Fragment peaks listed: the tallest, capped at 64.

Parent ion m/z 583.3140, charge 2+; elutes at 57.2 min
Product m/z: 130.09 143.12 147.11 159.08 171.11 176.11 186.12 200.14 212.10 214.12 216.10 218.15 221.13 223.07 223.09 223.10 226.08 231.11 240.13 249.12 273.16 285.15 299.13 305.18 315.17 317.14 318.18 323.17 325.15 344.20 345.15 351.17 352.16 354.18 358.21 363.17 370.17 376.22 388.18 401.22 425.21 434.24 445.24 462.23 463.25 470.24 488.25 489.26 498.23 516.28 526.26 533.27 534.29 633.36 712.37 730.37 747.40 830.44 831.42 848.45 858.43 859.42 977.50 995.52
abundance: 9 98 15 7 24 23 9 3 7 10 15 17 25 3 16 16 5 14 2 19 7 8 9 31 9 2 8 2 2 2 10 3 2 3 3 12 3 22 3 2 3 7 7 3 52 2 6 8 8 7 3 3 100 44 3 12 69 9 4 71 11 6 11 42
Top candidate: GIFTNVASASAK
Est. probability: 99%
Formula: C51H84N14O17; Precursor mass error: -0.4 ppm; Share of listed intensity explained: 84%; Bonds covered: 10 of 11; Taxon: Cajanus cajan; Observed mass: 1164.613 Da
What each peak is:
147.11,y1
218.15,y2
305.18,y3
376.22,y4
463.25,y5
534.29,y6
633.36,y7
747.40,y8
848.45,y9
995.52,y10
171.11,b2
318.18,b3
533.27,b5
130.09,y1-NH3
200.14,y2-H2O
358.21,y4-H2O
445.24,y5-H2O
516.28,y6-H2O
730.37,y8-NH3
830.44,y9-H2O
831.42,y9-NH3
977.50,y10-H2O
489.26,y10-H2O^2
401.22,b4-H2O
143.12,a2
159.08,internal AS
186.12,internal NV-CO
214.12,internal NV
216.10,internal TN
221.13,internal FT-CO
231.11,internal FT-H2O
249.12,internal FT
285.15,internal NVA
315.17,internal TNV
317.14,internal ASAS
345.15,internal FTN-H2O
363.17,internal FTN
462.23,internal FTNV

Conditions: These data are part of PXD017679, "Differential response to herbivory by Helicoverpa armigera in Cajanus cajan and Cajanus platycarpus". Organism: Cajanus cajan. The sample: material: leaf. The sample was digested using trypsin. Analysis was carried out on Q Exactive HF.